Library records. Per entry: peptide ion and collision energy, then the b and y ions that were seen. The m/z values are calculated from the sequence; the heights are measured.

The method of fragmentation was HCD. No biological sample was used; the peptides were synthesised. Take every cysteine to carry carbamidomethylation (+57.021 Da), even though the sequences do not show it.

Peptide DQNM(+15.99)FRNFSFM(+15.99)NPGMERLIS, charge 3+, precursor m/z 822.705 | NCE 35
106.050 | 88 (y(1))
219.134 | 85 (y(2))
244.093 | 292 (b(2))
358.136 | 97 (b(3))
451.742 | 434 (y(8)^2+)
461.695 | 47 (b(7)^2+)
488.319 | 108 (y(4))
505.171 | 46 (b(4))
535.230 | 94 (b(8)^2+)
578.746 | 108 (b(9)^2+)
617.362 | 122 (y(5))
652.280 | 64 (b(10)^2+)
725.798 | 26 (b(11)^2+)
748.402 | 165 (y(6))
805.424 | 372 (y(7))
808.341 | 40 (b(6))
902.476 | 999 (y(8))
907.937 | 32 (y(15)^2+)
922.384 | 46 (b(7))
981.472 | 49 (y(16)^2+)
1016.519 | 258 (y(9))
1069.452 | 54 (b(8))
1112.011 | 43 (y(18)^2+)
1156.484 | 96 (b(9))
1163.555 | 42 (y(10))
1303.552 | 65 (b(10))

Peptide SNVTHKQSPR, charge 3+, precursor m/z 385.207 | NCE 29
136.589 | 15 (y(2)^2+)
175.119 | 233 (y(1))
202.082 | 548 (b(2))
272.172 | 180 (y(2))
301.151 | 22 (b(3))
308.182 | 43 (y(5)^2+)
359.204 | 477 (y(3))
376.712 | 921 (y(6)^2+)
427.236 | 999 (y(7)^2+)
476.770 | 633 (y(8)^2+)
487.262 | 756 (y(4))
533.791 | 240 (y(9)^2+)
615.357 | 910 (y(5))
752.416 | 191 (y(6))
853.464 | 186 (y(7))

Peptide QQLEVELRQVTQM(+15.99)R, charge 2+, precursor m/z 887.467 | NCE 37
175.119 | 999 (y(1))
257.124 | 675 (b(2))
370.208 | 227 (b(3))
499.251 | 82 (b(4))
524.290 | 70 (y(8)^2+)
551.261 | 82 (y(4))
638.346 | 70 (y(10)^2+)
823.438 | 94 (y(13)^2+)
996.547 | 123 (b(8))
1324.722 | 221 (b(11))

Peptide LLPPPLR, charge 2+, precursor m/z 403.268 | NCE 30
175.119 | 56 (y(1))
227.175 | 92 (b(2))
241.658 | 434 (y(4)^2+)
288.203 | 13 (y(2))
290.184 | 999 (y(5)^2+)
385.256 | 233 (y(3))
482.309 | 531 (y(4))
579.361 | 800 (y(5))

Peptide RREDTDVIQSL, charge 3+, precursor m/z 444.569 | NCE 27
132.102 | 519 (y(1))
219.134 | 412 (y(2))
279.143 | 82 (b(4)^2+)
387.180 | 509 (b(6)^2+)
436.715 | 667 (b(7)^2+)
460.277 | 100 (y(4))
493.257 | 917 (b(8)^2+)
557.279 | 999 (b(4))
557.286 | 999 (b(9)^2+)
600.802 | 241 (b(10)^2+)
985.506 | 48 (b(8))

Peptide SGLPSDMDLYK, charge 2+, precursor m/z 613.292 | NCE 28
145.061 | 16 (b(2))
147.113 | 24 (y(1))
258.145 | 75 (b(3))
310.176 | 20 (y(2))
355.198 | 5 (b(4))
423.260 | 24 (y(3))
484.723 | 999 (y(8)^2+)
538.287 | 10 (y(4))
541.265 | 43 (y(9)^2+)
669.328 | 26 (y(5))
784.355 | 48 (y(6))
871.387 | 127 (y(7))
968.439 | 554 (y(8))
1081.523 | 4 (y(9))
1138.545 | 1 (y(10))

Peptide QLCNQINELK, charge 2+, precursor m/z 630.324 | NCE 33
147.113 | 999 (y(1))
242.150 | 511 (b(2))
260.197 | 830 (y(2))
389.239 | 208 (y(3))
503.282 | 873 (y(4))
516.224 | 267 (b(4))
616.366 | 326 (y(5))
744.425 | 386 (y(6))
858.468 | 490 (y(7))
1018.499 | 741 (y(8))

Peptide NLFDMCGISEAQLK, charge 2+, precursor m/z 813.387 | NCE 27
147.113 | 112 (y(1))
228.134 | 754 (b(2))
260.197 | 151 (y(2))
375.203 | 515 (b(3))
388.255 | 117 (y(3))
459.293 | 256 (y(4))
490.230 | 308 (b(4))
503.255 | 38 (y(9)^2+)
568.776 | 132 (y(10)^2+)
588.335 | 160 (y(5))
621.270 | 100 (b(5))
675.367 | 807 (y(6))
699.823 | 240 (y(12)^2+)
756.365 | 46 (y(13)^2+)
781.301 | 64 (b(6))
788.451 | 138 (y(7))
838.322 | 44 (b(7))
845.473 | 833 (y(8))
951.406 | 80 (b(8))
1005.503 | 905 (y(9))
1136.544 | 506 (y(10))
1238.518 | 16 (b(11))
1251.571 | 999 (y(11))
1366.577 | 18 (b(12))
1398.639 | 960 (y(12))

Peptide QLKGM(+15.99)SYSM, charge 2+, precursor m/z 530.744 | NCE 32
150.058 | 737 (y(1))
237.090 | 999 (y(2))
242.150 | 73 (b(2))
331.171 | 36 (b(6)^2+)
400.154 | 23 (y(3))
412.702 | 48 (b(7)^2+)
574.302 | 70 (b(5))
661.334 | 148 (b(6))
819.338 | 97 (y(7))
824.397 | 90 (b(7))
911.429 | 34 (b(8))